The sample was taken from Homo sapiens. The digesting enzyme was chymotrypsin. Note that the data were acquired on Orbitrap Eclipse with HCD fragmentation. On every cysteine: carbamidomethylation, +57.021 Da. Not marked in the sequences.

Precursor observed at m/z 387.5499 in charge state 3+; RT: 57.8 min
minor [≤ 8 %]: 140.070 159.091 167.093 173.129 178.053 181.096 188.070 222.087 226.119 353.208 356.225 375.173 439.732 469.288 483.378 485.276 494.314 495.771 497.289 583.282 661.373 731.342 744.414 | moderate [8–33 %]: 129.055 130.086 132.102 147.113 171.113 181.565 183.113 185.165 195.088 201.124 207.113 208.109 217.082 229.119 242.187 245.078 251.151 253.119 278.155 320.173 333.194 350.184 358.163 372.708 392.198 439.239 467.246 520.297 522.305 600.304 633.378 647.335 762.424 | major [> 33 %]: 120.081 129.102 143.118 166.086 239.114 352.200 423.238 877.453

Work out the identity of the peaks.
147.113 (y1) | 278.155 (y2) | 392.198 (y3) | 520.297 (y4) | 633.378 (y5) | 762.424 (y6) | 877.453 (y7) | 495.771 (y8^2) | 171.113 (b2) | 129.102 (y1-H2O) | 130.086 (y1-NH3) | 375.173 (y3-NH3) | 744.414 (y6-H2O) | 372.708 (y6-H2O^2) | 143.118 (a2) | 358.163 (int LDE) | 485.276 (int ELKN)

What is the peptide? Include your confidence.
AVLDELKNMK [secure]

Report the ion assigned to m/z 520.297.
The peak at m/z 520.297 comes from y4, that is, the last 4 residues (KNMK), charge 1+.